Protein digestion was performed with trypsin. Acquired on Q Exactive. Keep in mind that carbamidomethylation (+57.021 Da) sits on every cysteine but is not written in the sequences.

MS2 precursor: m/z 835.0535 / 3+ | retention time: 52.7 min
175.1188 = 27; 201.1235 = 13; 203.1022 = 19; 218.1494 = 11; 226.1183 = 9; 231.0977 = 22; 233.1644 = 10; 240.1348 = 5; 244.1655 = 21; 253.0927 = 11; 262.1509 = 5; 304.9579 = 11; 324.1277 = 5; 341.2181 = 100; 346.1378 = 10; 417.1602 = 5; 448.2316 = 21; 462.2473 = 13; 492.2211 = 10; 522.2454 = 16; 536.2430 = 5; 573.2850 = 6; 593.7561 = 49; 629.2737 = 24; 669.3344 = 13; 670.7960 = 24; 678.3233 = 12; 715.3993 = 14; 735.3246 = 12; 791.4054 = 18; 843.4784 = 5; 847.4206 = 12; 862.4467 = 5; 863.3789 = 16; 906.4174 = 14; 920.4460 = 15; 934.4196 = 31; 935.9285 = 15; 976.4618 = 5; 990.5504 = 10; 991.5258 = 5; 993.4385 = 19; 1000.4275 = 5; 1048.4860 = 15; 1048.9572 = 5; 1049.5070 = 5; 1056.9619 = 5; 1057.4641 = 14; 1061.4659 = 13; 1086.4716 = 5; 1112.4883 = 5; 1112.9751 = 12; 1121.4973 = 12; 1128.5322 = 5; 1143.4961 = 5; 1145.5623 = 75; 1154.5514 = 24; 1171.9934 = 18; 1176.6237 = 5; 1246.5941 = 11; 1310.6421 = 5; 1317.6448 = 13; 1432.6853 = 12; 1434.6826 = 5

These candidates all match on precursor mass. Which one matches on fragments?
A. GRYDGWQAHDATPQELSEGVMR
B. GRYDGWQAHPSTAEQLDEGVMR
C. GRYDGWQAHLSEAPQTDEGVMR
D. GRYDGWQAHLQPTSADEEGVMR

A

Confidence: 99%
Peaks accounted for: 175.12 y1; 324.13 int. AHD; 462.25 y4; 492.22 b4; 536.24 b9(2+); 573.29 y10(2+); 593.76 b10(2+); 629.27 b11(2+); 670.80 b12-18(2+); 678.32 y6; 735.32 b6; 791.41 y7; 863.38 b7; 906.42 a8; 920.45 y8; 934.42 b8; 1128.53 y10-17; 1145.56 y10; 1317.64 y12; 1432.69 y13